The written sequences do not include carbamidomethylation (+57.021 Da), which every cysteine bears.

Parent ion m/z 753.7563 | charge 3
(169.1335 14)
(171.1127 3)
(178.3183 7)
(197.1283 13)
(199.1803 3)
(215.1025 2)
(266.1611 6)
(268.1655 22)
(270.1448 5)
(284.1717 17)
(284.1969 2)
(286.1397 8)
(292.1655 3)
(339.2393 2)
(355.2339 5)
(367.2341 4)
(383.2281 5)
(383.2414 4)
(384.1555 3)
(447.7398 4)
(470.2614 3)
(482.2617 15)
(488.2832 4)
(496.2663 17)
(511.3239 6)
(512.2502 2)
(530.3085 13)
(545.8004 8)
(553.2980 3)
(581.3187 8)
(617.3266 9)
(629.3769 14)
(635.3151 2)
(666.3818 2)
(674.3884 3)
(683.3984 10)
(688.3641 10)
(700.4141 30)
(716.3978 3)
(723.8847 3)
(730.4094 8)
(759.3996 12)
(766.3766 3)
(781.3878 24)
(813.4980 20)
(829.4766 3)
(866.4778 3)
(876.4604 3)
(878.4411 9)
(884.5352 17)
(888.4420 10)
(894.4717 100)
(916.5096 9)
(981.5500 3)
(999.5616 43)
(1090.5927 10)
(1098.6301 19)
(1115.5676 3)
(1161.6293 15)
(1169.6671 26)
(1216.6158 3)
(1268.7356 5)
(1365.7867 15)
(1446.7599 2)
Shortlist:
* YGYKPTAIPVAVDALAVFVHK (secure)
PTMs: none; Chemical formula: C109H167N25O27; Calculated mass: 2258.2463 Da; Error: +0.3 ppm; Intensity explained: 85%; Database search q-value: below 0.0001; Observed mass: 2258.247 Da; Residues the ladder does not order: Y1-Y3, P5-A7, H20-K21
Fragment assignments: int PV-CO 169.1335, int VA 171.1127, int PV 197.1283, int VD 215.1025, y2-H2O 266.1611, int PVA 268.1655, int PTA 270.1448, y2 284.1717, int LAV 284.1969, int AVD 286.1397, int YK 292.1655, int ALAV 355.2339, int PVAV 367.2341, int PTAI 383.2281, y3 383.2414, b3 384.1555, b8^2+ 447.7398, int PVAVD 482.2617, b9^2+ 496.2663, b4 512.2502, y4 530.3085, b10^2+ 545.8004, int PVAVDA 553.2980, b11^2+ 581.3187, y5 629.3769, y13-H2O^2+ 674.3884, y13^2+ 683.3984, b13^2+ 688.3641, y6 700.4141, b14^2+ 723.8847, b7 781.3878, y7 813.4980, a8 866.4778, b8-H2O 876.4604, y8 884.5352, b8 894.4717, y9-H2O 981.5500, y9 999.5616, b10 1090.5927, y10 1098.6301, b11 1161.6293, y11 1169.6671, y12 1268.7356, y13 1365.7867, b14 1446.7599

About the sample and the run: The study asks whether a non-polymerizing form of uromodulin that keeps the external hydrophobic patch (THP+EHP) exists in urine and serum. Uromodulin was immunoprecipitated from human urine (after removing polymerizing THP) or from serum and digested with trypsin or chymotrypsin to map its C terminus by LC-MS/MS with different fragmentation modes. Sample conditions: organism: Homo sapiens; method: Orbitrap Fusion Lumos, trypsin digest, EThcD. Protease for the digest: trypsin. Fragmented using HCD.